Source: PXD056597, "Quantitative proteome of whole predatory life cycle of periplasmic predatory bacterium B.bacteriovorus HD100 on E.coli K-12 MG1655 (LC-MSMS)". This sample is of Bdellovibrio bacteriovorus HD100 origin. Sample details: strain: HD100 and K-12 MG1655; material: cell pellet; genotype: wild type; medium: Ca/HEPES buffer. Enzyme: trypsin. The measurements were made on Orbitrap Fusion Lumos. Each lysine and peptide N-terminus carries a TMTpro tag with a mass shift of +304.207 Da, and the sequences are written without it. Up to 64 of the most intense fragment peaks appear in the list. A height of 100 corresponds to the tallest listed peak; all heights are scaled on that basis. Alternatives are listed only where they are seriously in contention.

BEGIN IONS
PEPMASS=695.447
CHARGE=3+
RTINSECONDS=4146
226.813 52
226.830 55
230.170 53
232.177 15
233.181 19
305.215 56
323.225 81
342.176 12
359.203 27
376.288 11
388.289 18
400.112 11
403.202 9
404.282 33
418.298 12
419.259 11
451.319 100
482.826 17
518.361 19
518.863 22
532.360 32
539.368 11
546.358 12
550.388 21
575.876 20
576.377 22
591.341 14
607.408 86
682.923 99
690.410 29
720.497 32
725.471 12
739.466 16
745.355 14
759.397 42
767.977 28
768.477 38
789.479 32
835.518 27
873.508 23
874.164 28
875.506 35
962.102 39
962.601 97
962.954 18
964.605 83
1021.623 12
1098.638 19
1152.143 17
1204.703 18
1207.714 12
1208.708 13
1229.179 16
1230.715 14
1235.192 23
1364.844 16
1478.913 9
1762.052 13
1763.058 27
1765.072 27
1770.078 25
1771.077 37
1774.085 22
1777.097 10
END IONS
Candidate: VKGGLSVDIGVK
Certainty: 0.99
Molecular formula: C76[13C]21H169N17[15N]6O25 | Theoretical neutral mass: 2083.3187 Da | Explained intensity: 35% | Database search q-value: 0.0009 | Neutral mass: 2083.319 Da | Stretches of unproven order: K2-L5
Interpreted peaks: cleaved tag 305.215 | a1 376.288 | b1 404.282 | y1 451.319 | b5++ 532.360 | y2 550.388 | b6++ 575.876 | b6++ isotope 576.377 | y3 607.408 | b8++ 682.923 | y4 720.497 | b9++ 739.466 | b10++ 767.977 | b10++ isotope 768.477 | y5 835.518 | y7 1021.623 | b8 1364.844